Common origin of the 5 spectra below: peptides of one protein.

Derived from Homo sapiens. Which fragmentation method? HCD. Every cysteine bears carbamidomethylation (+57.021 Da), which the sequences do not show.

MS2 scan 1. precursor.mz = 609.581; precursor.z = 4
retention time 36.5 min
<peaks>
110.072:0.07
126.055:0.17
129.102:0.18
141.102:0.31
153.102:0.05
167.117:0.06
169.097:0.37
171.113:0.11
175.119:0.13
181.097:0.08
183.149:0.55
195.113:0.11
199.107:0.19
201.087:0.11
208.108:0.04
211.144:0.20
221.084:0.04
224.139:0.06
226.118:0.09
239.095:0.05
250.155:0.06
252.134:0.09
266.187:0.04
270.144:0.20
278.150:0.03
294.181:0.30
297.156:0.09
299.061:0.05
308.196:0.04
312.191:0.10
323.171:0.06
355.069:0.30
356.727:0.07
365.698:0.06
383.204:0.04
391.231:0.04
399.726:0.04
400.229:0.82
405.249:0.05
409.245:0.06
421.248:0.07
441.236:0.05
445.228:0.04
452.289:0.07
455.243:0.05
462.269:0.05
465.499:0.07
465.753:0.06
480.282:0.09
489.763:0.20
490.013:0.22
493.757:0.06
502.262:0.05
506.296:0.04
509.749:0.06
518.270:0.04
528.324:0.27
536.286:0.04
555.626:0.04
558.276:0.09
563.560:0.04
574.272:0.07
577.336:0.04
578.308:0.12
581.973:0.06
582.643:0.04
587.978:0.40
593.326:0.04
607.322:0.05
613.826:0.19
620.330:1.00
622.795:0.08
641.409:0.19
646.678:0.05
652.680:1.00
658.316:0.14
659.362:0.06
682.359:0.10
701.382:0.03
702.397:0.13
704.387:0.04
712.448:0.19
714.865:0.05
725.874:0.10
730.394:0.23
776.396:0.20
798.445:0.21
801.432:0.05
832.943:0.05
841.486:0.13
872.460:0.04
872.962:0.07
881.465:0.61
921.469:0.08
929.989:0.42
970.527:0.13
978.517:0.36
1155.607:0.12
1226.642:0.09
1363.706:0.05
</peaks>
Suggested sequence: APTPIPPPITSHAGQEEALKPQR (near certain, 99%)
Peak identities:
m/z 175.119: y1
m/z 400.229: y3
m/z 528.324: y4
m/z 641.409: y5
m/z 712.448: y6
m/z 356.727: y6²⁺
m/z 841.486: y7
m/z 421.248: y7²⁺
m/z 970.527: y8
m/z 1155.607: y10
m/z 578.308: y10²⁺
m/z 1226.642: y11
m/z 613.826: y11²⁺
m/z 1363.706: y12
m/z 682.359: y12²⁺
m/z 455.243: y12³⁺
m/z 725.874: y13²⁺
m/z 776.396: y14²⁺
m/z 832.943: y15²⁺
m/z 555.626: y15³⁺
m/z 881.465: y16²⁺
m/z 587.978: y16³⁺
m/z 929.989: y17²⁺
m/z 620.330: y17³⁺
m/z 978.517: y18²⁺
m/z 652.680: y18³⁺
m/z 169.097: b2
m/z 270.144: b3
m/z 480.282: b5
m/z 577.336: b6
m/z 383.204: y3-NH3
m/z 872.460: y16-H2O²⁺
m/z 921.469: y17-NH3²⁺
m/z 252.134: b3-H2O
m/z 462.269: b5-H2O
m/z 141.102: a2
m/z 452.289: a5
m/z 167.117: int(PP-CO)
m/z 171.113: int(PT-CO)
m/z 181.097: int(PT-H2O)
m/z 183.149: int(PI-CO)
m/z 195.113: int(PP)
m/z 199.107: int(PT)
m/z 201.087: int(EA)
m/z 211.144: int(PI)
m/z 226.118: int(PQ)
m/z 294.181: int(TPI-H2O)
m/z 308.196: int(PIP)
m/z 312.191: int(TPI)
m/z 405.249: int(PIPP)
m/z 409.245: int(PTPI)
m/z 506.296: int(PTPIP)
m/z 536.286: int(PITSH)
m/z 593.326: int(PPPITS)
m/z 607.322: int(PITSHA)
m/z 110.072: immonium H
m/z 872.962: y16-H2O²⁺+i

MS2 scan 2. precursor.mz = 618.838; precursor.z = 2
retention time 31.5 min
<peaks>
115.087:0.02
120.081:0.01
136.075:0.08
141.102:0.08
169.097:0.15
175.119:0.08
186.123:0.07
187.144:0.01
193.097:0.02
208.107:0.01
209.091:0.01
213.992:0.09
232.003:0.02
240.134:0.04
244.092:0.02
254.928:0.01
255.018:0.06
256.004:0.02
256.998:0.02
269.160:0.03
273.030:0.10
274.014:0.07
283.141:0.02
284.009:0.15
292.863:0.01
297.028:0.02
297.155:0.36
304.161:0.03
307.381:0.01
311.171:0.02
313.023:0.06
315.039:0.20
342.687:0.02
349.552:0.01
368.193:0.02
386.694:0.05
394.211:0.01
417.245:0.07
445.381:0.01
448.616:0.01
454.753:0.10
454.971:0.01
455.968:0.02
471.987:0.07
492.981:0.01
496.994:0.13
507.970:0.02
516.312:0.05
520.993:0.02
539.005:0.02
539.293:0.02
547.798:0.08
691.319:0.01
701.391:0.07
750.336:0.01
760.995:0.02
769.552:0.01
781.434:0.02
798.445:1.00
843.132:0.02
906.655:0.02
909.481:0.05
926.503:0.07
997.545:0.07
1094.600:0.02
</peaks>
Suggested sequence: AAPAQPGQVLER (near certain, 99%)
Peak identities:
m/z 175.119: y1
m/z 304.161: y2
m/z 417.245: y3
m/z 516.312: y4
m/z 701.391: y6
m/z 798.445: y7
m/z 926.503: y8
m/z 997.545: y9
m/z 1094.600: y10
m/z 547.798: y10²⁺
m/z 240.134: b3
m/z 311.171: b4
m/z 342.687: y6-NH3²⁺
m/z 909.481: y8-NH3
m/z 454.753: y8-H2O²⁺
m/z 539.293: y10-NH3²⁺
m/z 115.087: a2
m/z 141.102: int(AP-CO)
m/z 169.097: int(AP)
m/z 283.141: int(QPG)
m/z 297.155: int(PAQ)
m/z 368.193: int(APAQ)
m/z 394.211: int(PAQP)

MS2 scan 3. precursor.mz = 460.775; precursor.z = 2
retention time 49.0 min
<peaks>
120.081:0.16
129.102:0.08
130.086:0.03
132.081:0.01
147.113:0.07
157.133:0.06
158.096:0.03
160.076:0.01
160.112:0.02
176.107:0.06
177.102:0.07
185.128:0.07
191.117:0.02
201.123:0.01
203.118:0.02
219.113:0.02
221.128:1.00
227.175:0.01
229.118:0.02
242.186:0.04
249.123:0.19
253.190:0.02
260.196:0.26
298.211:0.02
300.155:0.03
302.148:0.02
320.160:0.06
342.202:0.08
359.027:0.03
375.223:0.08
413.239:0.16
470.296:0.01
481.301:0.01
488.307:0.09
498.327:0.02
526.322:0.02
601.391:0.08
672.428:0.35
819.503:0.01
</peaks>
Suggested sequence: TFAILDLK (near certain, 99%)
Peak identities:
m/z 147.113: y1
m/z 260.196: y2
m/z 375.223: y3
m/z 488.307: y4
m/z 601.391: y5
m/z 672.428: y6
m/z 819.503: y7
m/z 249.123: b2
m/z 320.160: b3
m/z 129.102: y1-H2O
m/z 130.086: y1-NH3
m/z 242.186: y2-H2O
m/z 470.296: y4-H2O
m/z 302.148: b3-H2O
m/z 221.128: a2
m/z 157.133: int(AI-CO)
m/z 185.128: int(AI)
m/z 191.117: int(FA-CO)
m/z 201.123: int(LD-CO)
m/z 219.113: int(FA)
m/z 227.175: int(IL)
m/z 229.118: int(LD)
m/z 298.211: int(AIL)
m/z 342.202: int(ILD)
m/z 413.239: int(AILD)
m/z 120.081: immonium F

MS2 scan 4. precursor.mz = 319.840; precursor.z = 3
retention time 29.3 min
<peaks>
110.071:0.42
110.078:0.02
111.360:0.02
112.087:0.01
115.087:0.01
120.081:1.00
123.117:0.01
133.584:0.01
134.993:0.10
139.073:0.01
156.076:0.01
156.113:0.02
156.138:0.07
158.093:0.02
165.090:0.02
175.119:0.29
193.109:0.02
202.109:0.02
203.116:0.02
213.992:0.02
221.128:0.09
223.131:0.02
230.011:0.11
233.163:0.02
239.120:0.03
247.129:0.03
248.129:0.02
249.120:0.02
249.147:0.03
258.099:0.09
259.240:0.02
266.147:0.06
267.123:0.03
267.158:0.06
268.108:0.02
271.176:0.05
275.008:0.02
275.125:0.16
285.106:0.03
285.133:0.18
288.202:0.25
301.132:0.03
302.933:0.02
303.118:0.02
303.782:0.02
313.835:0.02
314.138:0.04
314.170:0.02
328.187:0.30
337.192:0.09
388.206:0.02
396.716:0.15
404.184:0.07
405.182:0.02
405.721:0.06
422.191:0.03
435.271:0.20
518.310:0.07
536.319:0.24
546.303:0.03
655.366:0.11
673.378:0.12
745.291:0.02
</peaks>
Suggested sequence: FHHTFIR (near certain, 99%)
Peak identities:
m/z 175.119: y1
m/z 288.202: y2
m/z 435.271: y3
m/z 536.319: y4
m/z 673.378: y5
m/z 337.192: y5²⁺
m/z 405.721: y6²⁺
m/z 285.133: b2
m/z 422.191: b3
m/z 158.093: y1-NH3
m/z 271.176: y2-NH3
m/z 518.310: y4-H2O
m/z 655.366: y5-H2O
m/z 328.187: y5-H2O²⁺
m/z 396.716: y6-H2O²⁺
m/z 267.123: b2-H2O
m/z 404.184: b3-H2O
m/z 313.835: parent-H2O³⁺
m/z 247.129: int(HH-CO)
m/z 275.125: int(HH)
m/z 110.071: immonium H
m/z 112.087: immonium R-NH3
m/z 120.081: immonium F

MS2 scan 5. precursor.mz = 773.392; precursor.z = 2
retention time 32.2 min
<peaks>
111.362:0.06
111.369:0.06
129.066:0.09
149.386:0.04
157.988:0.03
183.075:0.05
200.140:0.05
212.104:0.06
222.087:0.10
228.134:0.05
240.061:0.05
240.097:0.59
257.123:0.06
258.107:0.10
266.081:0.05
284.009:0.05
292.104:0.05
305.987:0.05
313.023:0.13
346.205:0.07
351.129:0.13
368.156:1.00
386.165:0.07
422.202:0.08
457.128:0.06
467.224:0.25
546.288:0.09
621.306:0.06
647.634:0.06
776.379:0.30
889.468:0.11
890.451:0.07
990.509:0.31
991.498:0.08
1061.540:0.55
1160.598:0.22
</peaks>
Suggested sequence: EQQVATLTEAEAQK (near certain, 99%)
Peak identities:
m/z 346.205: y3
m/z 546.288: y5
m/z 776.379: y7
m/z 889.468: y8
m/z 990.509: y9
m/z 1061.540: y10
m/z 1160.598: y11
m/z 258.107: b2
m/z 386.165: b3
m/z 240.097: b2-H2O
m/z 368.156: b3-H2O
m/z 467.224: b4-H2O
m/z 200.140: int(QV-CO)
m/z 228.134: int(QV)
m/z 257.123: int(QQ)

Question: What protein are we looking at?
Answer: Uncharacterized protein C8orf74 (C8orf74, Q6P047).

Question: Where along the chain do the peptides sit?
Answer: FHHTFIR (114-120), EQQVATLTEAEAQK (165-178), AAPAQPGQVLER (204-215), TFAILDLK (244-251), APTPIPPPITSHAGQEEALKPQR (261-283).

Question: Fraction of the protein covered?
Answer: Coverage 22% (64/294 residues).